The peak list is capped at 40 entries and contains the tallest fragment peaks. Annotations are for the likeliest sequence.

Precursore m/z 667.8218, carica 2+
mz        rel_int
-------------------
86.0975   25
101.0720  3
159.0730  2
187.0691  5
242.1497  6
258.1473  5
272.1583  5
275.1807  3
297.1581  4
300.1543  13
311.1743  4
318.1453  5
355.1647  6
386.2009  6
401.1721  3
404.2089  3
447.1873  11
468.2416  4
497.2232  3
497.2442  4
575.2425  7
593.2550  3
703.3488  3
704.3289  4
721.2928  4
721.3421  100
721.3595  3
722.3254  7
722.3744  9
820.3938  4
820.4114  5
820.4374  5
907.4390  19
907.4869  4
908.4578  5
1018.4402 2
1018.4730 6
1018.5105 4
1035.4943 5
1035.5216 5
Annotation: 86.0975 is imm(L/I), 101.0720 is imm(Q), 159.0730 is a2, 187.0691 is b2, 258.1473 is y2-NH3, 272.1583 is a3, 275.1807 is y2, 300.1543 is b3, 318.1453 is internal PGY, 386.2009 is y3-H2O, 404.2089 is y3, 447.1873 is internal PGYE, 497.2442 is b5-H2O, 575.2425 is internal PGYEQ, 703.3488 is y6-H2O, 704.3289 is y6-NH3, 721.3595 is y6, 820.4114 is y7, 907.4390 is y8, 908.4578 is y8 isotope, 1018.4730 is y9-NH3, 1035.5216 is y9
Potential peptides:
#1 DAIQSVPGYEQK, probability 99%
Mods: none
Molecular formula: C58H91N15O21
Bonds covered: 7 of 11
Observed mass: 1333.629 Da
Residues whose order the peaks leave open: D1-A2, P7-Y9, Q11-K12

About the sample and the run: Sample conditions: organism: Lactobacillus reuteri; strain: ATCC 23272; material: cell pellet; time: 60 h growth; medium: MRS broth, anaerobic. Protease for the digest: trypsin. Instrument = TripleTOF 5600.